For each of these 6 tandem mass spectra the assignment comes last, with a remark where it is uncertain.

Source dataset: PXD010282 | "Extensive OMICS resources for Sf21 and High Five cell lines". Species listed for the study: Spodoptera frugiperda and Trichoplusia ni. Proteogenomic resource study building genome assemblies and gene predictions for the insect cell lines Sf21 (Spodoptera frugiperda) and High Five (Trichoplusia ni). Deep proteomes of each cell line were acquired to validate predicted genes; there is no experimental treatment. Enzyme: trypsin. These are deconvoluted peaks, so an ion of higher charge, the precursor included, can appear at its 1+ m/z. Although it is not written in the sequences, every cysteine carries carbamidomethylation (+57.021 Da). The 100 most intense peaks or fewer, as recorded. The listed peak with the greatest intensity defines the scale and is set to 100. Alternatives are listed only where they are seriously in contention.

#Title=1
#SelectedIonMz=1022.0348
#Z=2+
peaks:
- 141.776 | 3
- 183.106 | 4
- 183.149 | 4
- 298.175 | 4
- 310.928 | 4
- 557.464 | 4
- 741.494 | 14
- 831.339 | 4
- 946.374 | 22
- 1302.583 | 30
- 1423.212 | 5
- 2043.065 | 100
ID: DRDDTIDDLKDPISLIAK [low]
Peak assignments:
  298.175 PIS internal
  741.494 y7
  831.339 b7
  946.374 b8
  1302.583 b11
  2043.065 precursor

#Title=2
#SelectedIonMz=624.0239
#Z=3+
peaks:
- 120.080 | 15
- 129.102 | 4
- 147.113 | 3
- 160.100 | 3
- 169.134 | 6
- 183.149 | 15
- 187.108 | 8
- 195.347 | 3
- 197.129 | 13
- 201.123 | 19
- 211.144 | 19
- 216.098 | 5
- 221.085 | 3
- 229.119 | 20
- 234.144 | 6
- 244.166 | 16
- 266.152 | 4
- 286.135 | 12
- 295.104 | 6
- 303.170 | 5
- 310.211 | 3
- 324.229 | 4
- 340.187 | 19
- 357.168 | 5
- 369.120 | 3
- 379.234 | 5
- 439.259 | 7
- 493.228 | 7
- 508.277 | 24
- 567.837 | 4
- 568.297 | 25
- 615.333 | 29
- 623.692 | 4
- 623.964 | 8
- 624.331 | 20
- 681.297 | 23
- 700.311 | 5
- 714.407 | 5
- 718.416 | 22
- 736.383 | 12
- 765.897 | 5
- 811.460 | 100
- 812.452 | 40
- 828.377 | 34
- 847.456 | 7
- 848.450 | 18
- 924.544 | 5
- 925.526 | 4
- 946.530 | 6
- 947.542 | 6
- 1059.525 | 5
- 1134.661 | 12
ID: VEPIEPAPLLPVIEEPK [high]
Monoisotopic mass: 1869.0499 Da
Peak assignments:
  129.102 y1-H2O
  147.113 y1
  169.134 PV-CO internal
  183.149 PI-CO internal
  187.108 y3²⁺
  197.129 PV internal
  201.123 a2
  211.144 PI internal
  229.119 b2
  244.166 y2
  266.152 PAP internal
  310.211 LPV internal
  324.229 PLL internal
  340.187 EPI internal
  379.234 PAPL internal
  439.259 b4
  508.277 PIEPA internal
  567.837 y10²⁺
  568.297 b5
  615.333 y5
  714.407 y6
  736.383 b7
  811.460 y7
  924.544 y8
  946.530 b9
  1134.661 y10

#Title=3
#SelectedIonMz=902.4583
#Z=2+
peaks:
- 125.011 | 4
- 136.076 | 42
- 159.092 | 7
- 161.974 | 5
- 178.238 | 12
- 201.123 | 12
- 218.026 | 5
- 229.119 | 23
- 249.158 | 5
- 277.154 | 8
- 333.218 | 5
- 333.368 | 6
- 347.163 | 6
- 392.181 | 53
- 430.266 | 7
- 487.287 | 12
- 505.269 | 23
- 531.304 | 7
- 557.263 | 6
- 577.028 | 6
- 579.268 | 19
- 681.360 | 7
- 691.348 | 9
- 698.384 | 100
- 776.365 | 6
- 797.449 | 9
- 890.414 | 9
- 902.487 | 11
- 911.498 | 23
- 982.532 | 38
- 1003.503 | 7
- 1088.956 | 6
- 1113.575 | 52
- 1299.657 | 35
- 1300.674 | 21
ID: DLYLWMANVPNGPSVK [high]
Monoisotopic mass: 1802.9025 Da
Peak assignments:
  136.076 imm(Y)
  159.092 imm(W)
  201.123 a2
  229.119 b2
  249.158 LY-CO internal
  277.154 LY internal
  333.218 y3
  392.181 b3
  430.266 y4
  487.287 y5
  505.269 b4
  681.360 y7-NH3
  691.348 b5
  698.384 y7
  797.449 y8
  911.498 y9
  982.532 y10
  1113.575 y11
  1299.657 y12

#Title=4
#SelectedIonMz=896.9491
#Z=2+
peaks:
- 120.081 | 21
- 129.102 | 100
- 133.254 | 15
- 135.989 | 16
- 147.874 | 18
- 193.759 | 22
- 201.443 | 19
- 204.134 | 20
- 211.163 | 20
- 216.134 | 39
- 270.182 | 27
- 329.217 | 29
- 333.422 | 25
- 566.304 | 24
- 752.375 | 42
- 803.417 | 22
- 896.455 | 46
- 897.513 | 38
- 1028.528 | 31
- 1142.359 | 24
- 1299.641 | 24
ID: SKIDTGYYIWSFQGK [fairly high]
Monoisotopic mass: 1791.8832 Da
Peak assignments:
  120.081 imm(F)
  129.102 y1-H2O
  204.134 y2
  216.134 b2
  329.217 b3
  566.304 y5
  752.375 y6
  1028.528 y8

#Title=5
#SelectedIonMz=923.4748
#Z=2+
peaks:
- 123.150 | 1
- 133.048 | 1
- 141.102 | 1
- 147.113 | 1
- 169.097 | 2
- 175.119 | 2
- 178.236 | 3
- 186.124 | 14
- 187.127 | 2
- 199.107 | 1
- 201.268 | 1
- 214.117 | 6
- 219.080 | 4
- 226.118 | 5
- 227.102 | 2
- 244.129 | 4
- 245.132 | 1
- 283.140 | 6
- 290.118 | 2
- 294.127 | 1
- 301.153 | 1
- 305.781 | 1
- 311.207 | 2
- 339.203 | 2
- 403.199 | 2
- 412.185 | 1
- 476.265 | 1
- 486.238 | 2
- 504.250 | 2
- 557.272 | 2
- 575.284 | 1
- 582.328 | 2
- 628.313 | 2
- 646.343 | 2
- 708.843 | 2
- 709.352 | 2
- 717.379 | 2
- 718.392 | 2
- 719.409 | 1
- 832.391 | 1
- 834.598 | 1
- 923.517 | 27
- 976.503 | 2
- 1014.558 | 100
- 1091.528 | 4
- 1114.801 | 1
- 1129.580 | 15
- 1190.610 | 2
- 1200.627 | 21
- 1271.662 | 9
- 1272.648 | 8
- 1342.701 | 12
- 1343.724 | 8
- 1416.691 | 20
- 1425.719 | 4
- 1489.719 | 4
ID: AATLM(ox)AAADPSLATLQER [high]
Monoisotopic mass: 1844.9302 Da
Peak assignments:
  175.119 y1
  214.117 AAA internal
  219.080 M(ox)A internal
  226.118 b3-H2O
  244.129 b3
  245.132 b3+i
  290.118 M(ox)AA internal
  339.203 b4-H2O
  403.199 LM(ox)AA internal
  486.238 b5-H2O
  504.250 b5
  557.272 b6-H2O
  575.284 b6
  582.328 b7-CH4SO
  628.313 b7-H2O
  646.343 y5
  717.379 y6
  832.391 b9
  1014.558 y9
  1129.580 y10
  1200.627 y11
  1271.662 y12
  1342.701 y13
  1489.719 y14

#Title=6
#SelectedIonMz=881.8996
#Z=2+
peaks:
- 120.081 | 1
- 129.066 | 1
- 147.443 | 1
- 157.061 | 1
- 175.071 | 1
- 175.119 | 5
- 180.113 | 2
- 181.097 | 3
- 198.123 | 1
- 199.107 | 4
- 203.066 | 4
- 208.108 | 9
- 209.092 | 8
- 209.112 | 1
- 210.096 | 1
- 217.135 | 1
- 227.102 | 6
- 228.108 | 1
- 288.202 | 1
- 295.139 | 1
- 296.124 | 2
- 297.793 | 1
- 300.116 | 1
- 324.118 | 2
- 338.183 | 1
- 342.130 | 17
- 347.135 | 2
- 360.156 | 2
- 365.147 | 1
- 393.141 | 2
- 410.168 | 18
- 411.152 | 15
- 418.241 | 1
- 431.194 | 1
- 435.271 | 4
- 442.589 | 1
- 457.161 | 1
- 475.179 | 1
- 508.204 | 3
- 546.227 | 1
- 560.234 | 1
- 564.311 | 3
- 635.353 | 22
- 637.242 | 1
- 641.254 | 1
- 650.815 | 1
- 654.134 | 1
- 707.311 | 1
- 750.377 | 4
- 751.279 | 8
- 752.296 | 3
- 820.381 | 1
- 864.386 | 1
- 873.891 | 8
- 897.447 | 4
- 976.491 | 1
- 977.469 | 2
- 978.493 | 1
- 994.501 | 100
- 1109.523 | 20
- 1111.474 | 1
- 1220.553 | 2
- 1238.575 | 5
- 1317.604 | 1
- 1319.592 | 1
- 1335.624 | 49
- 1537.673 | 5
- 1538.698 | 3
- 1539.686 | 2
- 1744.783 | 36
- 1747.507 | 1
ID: QPSDPEDPFDAEFLR [high]
Monoisotopic mass: 1761.7846 Da
Peak assignments:
  120.081 imm(F)
  175.071 SD-CO internal
  175.119 y1
  198.123 a2
  199.107 PE-CO internal
  203.066 SD internal
  208.108 b2-H2O
  209.092 b2-NH3
  209.112 b2-H2O+i
  210.096 b2-NH3+i
  227.102 PE internal
  228.108 PE internal+i
  288.202 y2
  295.139 b3-H2O
  296.124 b3-NH3
  300.116 PSD internal
  324.118 DPE-H2O internal
  342.130 DPE internal
  360.156 DPF internal
  410.168 b4-H2O
  411.152 b4-NH3
  418.241 y3-NH3
  431.194 PFDA internal
  435.271 y3
  508.204 b5-NH3
  560.234 PFDAE internal
  564.311 y4
  635.353 y5
  637.242 b6-NH3
  750.377 y6
  897.447 y7
  976.491 y8-H2O
  977.469 y8-NH3
  994.501 y8
  1109.523 y9
  1220.553 y10-H2O
  1238.575 y10
  1317.604 y11-H2O
  1335.624 y11
  1537.673 y13